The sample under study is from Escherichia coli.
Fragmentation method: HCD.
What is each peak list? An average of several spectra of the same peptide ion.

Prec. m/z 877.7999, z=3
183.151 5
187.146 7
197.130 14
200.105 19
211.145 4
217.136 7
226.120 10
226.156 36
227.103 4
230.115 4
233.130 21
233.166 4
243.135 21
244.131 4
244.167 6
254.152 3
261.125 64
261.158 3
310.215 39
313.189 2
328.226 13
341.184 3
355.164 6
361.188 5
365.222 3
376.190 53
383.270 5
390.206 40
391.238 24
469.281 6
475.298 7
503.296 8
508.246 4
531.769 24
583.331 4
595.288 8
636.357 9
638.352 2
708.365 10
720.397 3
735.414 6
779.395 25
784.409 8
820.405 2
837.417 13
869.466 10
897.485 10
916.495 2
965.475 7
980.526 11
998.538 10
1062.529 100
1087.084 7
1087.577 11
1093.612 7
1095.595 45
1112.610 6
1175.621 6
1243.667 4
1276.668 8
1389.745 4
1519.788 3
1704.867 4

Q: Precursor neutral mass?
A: In daltons, 2630.378, from (m/z − 1.00728) × 3.

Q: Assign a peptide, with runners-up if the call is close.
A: LTLMPVGSKWELTIPQELAYGER [99%]

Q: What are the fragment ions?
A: 183.151 int IP-CO, 187.146 a2, 197.130 b2-H2O, 211.145 int IP, 226.120 int PQ, 243.135 int EL, 244.131 int VGS, 254.152 int PVG, 310.215 b3-H2O, 328.226 b3, 341.184 int PVGS, 355.164 int PQE, 361.188 y3, 469.281 int PVGSK, 531.769 y9++, 595.288 y5, 708.365 y6, 720.397 b13-NH3++, 820.405 y7-NH3, 837.417 y7, 965.475 y8, 1062.529 y9, 1087.084 y19++, 1087.577 y19++ M+1, 1095.595 b10-H2O, 1175.621 y10, 1276.668 y11, 1389.745 y12, 1704.867 y14

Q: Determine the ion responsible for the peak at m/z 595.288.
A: Ion y5 is the peak at m/z 595.288: the last 5 residues (AYGER), charge 1+.

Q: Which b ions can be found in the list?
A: b3.

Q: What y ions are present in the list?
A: y3, y5, y6, y7, y8, y9, y10, y11, y12, y14 and y19.